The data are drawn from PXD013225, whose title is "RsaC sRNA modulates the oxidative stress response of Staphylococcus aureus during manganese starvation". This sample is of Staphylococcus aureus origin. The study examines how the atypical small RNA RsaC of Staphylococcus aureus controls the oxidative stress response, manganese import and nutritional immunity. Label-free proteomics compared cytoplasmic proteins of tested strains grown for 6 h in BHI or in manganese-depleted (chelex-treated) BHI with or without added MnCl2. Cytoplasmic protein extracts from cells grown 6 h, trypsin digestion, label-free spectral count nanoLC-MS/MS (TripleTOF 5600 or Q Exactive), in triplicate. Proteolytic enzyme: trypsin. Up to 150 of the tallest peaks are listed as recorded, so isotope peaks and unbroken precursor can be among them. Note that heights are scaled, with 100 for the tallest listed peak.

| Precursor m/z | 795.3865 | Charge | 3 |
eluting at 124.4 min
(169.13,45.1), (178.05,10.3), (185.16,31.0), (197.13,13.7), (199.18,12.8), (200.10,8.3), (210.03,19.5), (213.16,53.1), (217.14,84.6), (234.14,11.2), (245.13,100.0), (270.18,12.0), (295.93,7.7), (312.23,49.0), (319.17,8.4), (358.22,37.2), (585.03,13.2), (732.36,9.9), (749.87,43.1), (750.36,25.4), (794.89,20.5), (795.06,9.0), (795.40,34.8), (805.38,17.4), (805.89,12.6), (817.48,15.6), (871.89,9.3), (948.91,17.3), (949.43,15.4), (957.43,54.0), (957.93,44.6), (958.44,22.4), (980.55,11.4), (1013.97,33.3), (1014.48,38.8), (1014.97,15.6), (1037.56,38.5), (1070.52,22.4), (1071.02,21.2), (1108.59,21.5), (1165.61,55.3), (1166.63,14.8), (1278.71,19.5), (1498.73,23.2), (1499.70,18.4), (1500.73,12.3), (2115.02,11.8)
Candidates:
1. LMILGNDEPYNNEFKKDESK (high, 90%)
Mods: none; Molecular formula: C104H162N26O36S; Theoretical neutral mass: 2383.1366 Da; Precursor error: +0.5 ppm; Bond coverage: 6 of 19; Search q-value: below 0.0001; Protein match: Probable quinol oxidase subunit 2 (qoxA, Q99V36); Residues: 323-342; Taxon: Staphylococcus aureus
Identified fragments: 217.14 is a2, 234.14 is y2, 245.13 is b2, 358.22 is b3, 749.87 is y12++, 750.36 is y12++ iso1, 805.38 is y13-H2O++, 805.89 is y13-H2O++ iso1, 871.89 is y14++, 948.91 is y16-NH3++, 957.43 is y16++, 957.93 is y16++ iso1, 1013.97 is y17++, 1014.48 is y17++ iso1, 1014.97 is y17++ iso2, 1070.52 is y18++, 1071.02 is y18++ iso1, 1498.73 is y12